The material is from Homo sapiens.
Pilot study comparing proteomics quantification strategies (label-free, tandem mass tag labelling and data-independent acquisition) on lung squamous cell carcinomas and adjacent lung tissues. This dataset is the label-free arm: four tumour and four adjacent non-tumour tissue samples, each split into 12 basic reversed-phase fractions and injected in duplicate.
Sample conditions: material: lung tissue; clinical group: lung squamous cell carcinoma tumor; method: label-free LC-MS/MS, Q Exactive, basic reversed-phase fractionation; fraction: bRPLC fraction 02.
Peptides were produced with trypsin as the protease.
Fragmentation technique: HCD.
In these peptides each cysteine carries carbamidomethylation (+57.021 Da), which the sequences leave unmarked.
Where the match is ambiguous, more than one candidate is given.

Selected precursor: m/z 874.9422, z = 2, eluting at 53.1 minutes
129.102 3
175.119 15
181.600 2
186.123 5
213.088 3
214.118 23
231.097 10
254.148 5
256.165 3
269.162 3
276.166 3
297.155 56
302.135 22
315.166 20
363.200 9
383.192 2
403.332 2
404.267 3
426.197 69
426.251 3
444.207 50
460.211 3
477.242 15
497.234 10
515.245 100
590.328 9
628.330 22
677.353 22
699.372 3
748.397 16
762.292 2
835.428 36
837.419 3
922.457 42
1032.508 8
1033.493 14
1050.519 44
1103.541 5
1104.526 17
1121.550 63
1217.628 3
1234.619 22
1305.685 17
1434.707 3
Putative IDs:
1. (carb)-GLTEALAQSSASLNSTR 0.99
Calculated monoisotopic mass: 1747.8701 Da | Precursor error: -0.1 ppm | Explained intensity: 96% | Bond coverage: 15 of 16 | Protein match: Rootletin (CROCC, Q5TZA2) | Measured neutral mass: 1747.870 Da | Order taken from the database: G1-L2
Fragment matches: [(175.12, "y(1)"), (276.17, "y(2)"), (363.20, "y(3)"), (477.24, "y(4)"), (590.33, "y(5)"), (677.35, "y(6)"), (748.40, "y(7)"), (835.43, "y(8)"), (922.46, "y(9)"), (1050.52, "y(10)"), (1121.55, "y(11)"), (1234.62, "y(12)"), (1305.69, "y(13)"), (1434.71, "y(14)"), (214.12, "b(2)"), (315.17, "b(3)"), (444.21, "b(4)"), (515.25, "b(5)"), (628.33, "b(6)"), (699.37, "b(7)"), (460.21, "y(4)-NH3"), (1032.51, "y(10)-H2O"), (1033.49, "y(10)-NH3"), (1103.54, "y(11)-H2O"), (1104.53, "y(11)-NH3"), (1217.63, "y(12)-NH3"), (297.16, "b(3)-H2O"), (426.20, "b(4)-H2O"), (497.23, "b(5)-H2O"), (186.12, "a(2)"), (213.09, "int(TE-H2O)"), (231.10, "int(TE)"), (256.17, "int(ALA)"), (302.14, "int(TEA)")]